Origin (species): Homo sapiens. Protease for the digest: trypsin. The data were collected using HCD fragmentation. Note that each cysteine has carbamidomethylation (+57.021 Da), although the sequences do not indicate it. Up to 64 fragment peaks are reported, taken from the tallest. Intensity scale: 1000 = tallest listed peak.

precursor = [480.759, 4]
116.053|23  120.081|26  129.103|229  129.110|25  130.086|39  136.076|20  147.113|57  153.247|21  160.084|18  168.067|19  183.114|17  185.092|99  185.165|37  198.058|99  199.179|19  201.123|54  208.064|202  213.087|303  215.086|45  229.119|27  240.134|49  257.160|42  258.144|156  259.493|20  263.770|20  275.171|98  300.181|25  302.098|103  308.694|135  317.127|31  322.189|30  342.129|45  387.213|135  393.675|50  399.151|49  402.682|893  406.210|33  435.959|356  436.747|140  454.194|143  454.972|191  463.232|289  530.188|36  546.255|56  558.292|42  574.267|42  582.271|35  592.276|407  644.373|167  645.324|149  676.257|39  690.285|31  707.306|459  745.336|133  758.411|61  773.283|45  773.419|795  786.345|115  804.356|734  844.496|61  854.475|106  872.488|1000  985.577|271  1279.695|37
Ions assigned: 147.113 (y1 +K); 275.171 (y2 +Q); 406.210 (y3 +M); 463.232 (y4 +G); 592.276 (y5 +E); 707.306 (y6 +D); 804.356 (y7 +P); 402.682 (y7^2); 129.103 (y1-H2O); 130.086 (y1-NH3); 257.160 (y2-H2O); 258.144 (y2-NH3); 574.267 (y5-H2O); 786.345 (y7-H2O); 393.675 (y7-H2O^2); 644.373 (b6-H2O); 773.419 (b7-H2O); 387.213 (b7-H2O^2); 872.488 (b8-H2O); 436.747 (b8-H2O^2); 985.577 (b9-H2O); 183.114 (int TV-H2O); 185.092 (int PD-CO); 201.123 (int TV); 213.087 (int PD); 229.119 (int VE); 302.098 (int DEG); 317.127 (int GMQ); 342.129 (int PDE); 399.151 (int PDEG); 530.188 (int PDEGM); 120.081 (imm F)
Top candidate: KVSFTVEVLLPDEGMQK, 90%
Mods: none
Molecular formula: C86H142N20O27S
Calculated mass: 1919.0074 Da
Cleavages seen: 7 of 16
From protein: SEC14-like protein 3 (SEC14L3, Q9UDX4)
Position in protein: 376-392
Observed mass: 1919.007 Da